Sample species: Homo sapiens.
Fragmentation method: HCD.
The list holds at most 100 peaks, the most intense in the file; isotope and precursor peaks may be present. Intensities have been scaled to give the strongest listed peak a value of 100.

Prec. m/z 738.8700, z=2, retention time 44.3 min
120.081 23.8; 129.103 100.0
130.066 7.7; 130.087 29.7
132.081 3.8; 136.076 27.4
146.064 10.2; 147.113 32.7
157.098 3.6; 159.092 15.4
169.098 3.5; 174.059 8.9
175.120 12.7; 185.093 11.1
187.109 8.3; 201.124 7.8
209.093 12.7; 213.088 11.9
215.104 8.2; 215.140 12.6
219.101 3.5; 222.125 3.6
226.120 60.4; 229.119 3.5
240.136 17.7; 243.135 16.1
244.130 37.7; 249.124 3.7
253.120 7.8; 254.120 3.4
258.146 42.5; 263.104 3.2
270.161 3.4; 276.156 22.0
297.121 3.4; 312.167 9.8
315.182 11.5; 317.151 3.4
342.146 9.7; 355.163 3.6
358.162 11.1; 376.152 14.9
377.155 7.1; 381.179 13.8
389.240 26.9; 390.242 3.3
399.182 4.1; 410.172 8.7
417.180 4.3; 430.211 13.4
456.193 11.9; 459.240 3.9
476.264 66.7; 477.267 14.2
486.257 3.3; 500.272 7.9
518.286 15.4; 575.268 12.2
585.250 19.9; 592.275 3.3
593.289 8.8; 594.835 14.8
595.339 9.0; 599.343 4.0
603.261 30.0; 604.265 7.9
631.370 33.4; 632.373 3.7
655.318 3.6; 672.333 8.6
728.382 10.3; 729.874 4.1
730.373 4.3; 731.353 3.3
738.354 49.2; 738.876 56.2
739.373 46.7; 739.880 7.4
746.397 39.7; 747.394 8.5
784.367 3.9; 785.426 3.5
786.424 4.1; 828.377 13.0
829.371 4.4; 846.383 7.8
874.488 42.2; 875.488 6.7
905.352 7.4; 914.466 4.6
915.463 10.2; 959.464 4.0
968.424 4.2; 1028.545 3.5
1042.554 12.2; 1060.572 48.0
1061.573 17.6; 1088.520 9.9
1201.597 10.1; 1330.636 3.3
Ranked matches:
* [+42.0106]-MDKWKDIELEK 90%
Precursor error: -5.1 ppm; Explained intensity: 63%; Backbone bonds with an ion: 10 of 10; Protein: ADP-ribosylation factor GTPase-activating protein 1 (ARFGAP1, Q8N6T3); Position in protein: 64-74; Taxon: Homo sapiens; Order taken from the database: none
Matched peaks: y1+ +K 147.113, y2+ +E 276.156, y3+ +L 389.240, y4+ +E 518.286, y5+ +I 631.370, y6+ +D 746.397, y7+ +K 874.488, y8+ +W 1060.572, y9++ +K 594.835, b1+ +[+42.0106]-M 174.059, b3+ +DK 417.180, b4+ +W 603.261, b5+ +K 731.353, b6+ +D 846.383, b7+ +I 959.464, b8+ +E 1088.520, b9+ +L 1201.597, b10+ +E 1330.636, y1-H2O+ 129.103, y1-NH3+ 130.087, y2-H2O+ 258.146, y4-H2O+ 500.272, y6-H2O+ 728.382, y8-H2O+ 1042.554, b4-H2O+ 585.250, b6-H2O+ 828.377, a1+ 146.064, a4+ 575.268, prec-H2O++ 729.874, prec-NH3++ 730.373, prec++ 738.876, int DI-CO 201.124, int IE-CO 215.140, int DI 229.119, int IE 243.135, int DK 244.130, int KW 315.182, int DIE 358.162, int DKW 430.211, int KDIE 486.257, immonium W 159.092, y3+ isotope 390.242, y9++ isotope 595.339, b4+ isotope 604.265, y5+ isotope 632.373, prec++ isotope 739.373, prec++ 2nd isotope 739.880, y6+ isotope 747.394, y7+ isotope 875.488, y8+ isotope 1061.573